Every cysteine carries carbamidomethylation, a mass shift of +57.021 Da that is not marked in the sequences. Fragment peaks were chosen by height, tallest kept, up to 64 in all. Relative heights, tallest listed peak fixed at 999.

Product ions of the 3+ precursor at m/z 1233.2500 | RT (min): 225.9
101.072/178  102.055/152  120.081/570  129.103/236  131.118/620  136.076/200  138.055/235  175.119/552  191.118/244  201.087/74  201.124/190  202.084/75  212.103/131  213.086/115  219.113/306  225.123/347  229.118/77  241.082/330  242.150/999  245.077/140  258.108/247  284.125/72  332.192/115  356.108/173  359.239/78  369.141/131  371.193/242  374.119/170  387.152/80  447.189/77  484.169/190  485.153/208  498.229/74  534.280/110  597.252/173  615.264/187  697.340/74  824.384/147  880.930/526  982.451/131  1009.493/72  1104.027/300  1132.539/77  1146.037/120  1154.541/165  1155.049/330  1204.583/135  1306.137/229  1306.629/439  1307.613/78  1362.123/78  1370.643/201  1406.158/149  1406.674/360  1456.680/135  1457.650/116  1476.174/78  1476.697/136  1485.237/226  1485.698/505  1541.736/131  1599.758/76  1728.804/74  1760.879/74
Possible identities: {"LQEEDLGTAEFGVTPFSDLTEEEFGQLYGYRR selected as M+1": 0.85, "none of these": 0.15}
Modified residues: none; Formula: C165H242N40O57; Calculated mass: 3695.7268 Da; Protein match: Cathepsin W (CTSW, P56202); Location: 76-107; Measured neutral mass: 3696.728 Da (M+1 peak); Order taken from the database: L1-Q2, E4-D5, L6-G7, F11-V13, P15-D18, T20-R31
Ions assigned:
y1: 175.12
y13^2: 824.38
y14: 1760.88
y14^2: 880.93
y18^2: 1104.03
y19^2: 1154.54
y22^2: 1306.14
y23^2: 1370.64
y24^2: 1406.16
y25^2: 1456.68
y27^2: 1541.74
b2: 242.15
b3: 371.19
b5: 615.26
y4-17: 534.28
y5-17: 697.34
y19-17^2: 1146.04
y23-17^2: 1362.12
y26-18^2: 1476.17
y26-17^2: 1476.70
b2-17: 225.12
b5-18: 597.25
int(AE): 201.09
int(VT): 201.12
int(DL): 229.12
int(ED): 245.08
int(QE): 258.11
int(EED-18): 356.11
int(QEE-18): 369.14
int(EED): 374.12
int(QEE): 387.15
int(PFSD): 447.19
imm. Q: 101.07
imm. E: 102.06
imm. F: 120.08
imm. Y: 136.08
y19^2 13C: 1155.05
y22^2 13C: 1306.63

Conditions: The sample comes from Homo sapiens. Experimental condition: material: peripheral blood mononuclear cells; treatment: untreated control; extract: cytoplasmic proteins; method: LC-MS/MS, Q Exactive. Cleaved with trypsin. Peptides were fragmented with HCD.